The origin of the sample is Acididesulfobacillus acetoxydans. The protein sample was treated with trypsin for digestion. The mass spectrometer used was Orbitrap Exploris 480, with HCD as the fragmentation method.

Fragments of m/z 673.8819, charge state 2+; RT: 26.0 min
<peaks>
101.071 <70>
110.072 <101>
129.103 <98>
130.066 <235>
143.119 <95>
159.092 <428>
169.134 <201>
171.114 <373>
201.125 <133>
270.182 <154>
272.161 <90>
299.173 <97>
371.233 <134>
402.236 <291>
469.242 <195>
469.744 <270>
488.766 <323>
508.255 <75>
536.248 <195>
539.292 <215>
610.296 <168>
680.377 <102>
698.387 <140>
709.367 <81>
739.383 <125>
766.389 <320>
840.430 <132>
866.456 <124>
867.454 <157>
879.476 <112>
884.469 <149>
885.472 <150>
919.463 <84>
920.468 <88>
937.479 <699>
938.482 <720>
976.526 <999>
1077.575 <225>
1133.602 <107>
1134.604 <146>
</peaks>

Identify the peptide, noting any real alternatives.
VAVTPLGVSSGFGR
Confidence: 0.99
Next best: none

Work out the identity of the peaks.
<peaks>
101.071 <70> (unknown)
110.072 <101> (unknown)
129.103 <98> (unknown)
130.066 <235> (unknown)
143.119 <95> (a(2))
159.092 <428> (unknown)
169.134 <201> (unknown)
171.114 <373> (b(2))
201.125 <133> (unknown)
270.182 <154> (b(3))
272.161 <90> (unknown)
299.173 <97> (unknown)
371.233 <134> (b(4))
402.236 <291> (unknown)
469.242 <195> (unknown)
469.744 <270> (unknown)
488.766 <323> (y(10)^2+)
508.255 <75> (unknown)
536.248 <195> (unknown)
539.292 <215> (y(11)^2+)
610.296 <168> (y(6))
680.377 <102> (unknown)
698.387 <140> (unknown)
709.367 <81> (y(7))
739.383 <125> (unknown)
766.389 <320> (y(8))
840.430 <132> (unknown)
866.456 <124> (unknown)
867.454 <157> (unknown)
879.476 <112> (y(9))
884.469 <149> (unknown)
885.472 <150> (unknown)
919.463 <84> (unknown)
920.468 <88> (unknown)
937.479 <699> (unknown)
938.482 <720> (unknown)
976.526 <999> (y(10))
1077.575 <225> (y(11))
1133.602 <107> (unknown)
1134.604 <146> (unknown)
</peaks>
Probably mixed in: LGTQGLQWPVPTAEHPGTK (3+, m/z 673.03): b(3) 272.161, y(4) 402.236, b(7) 698.387, y(7) 739.383, y(8) 840.430, b(8) 884.469, y(9) 937.479, y(11) 1133.602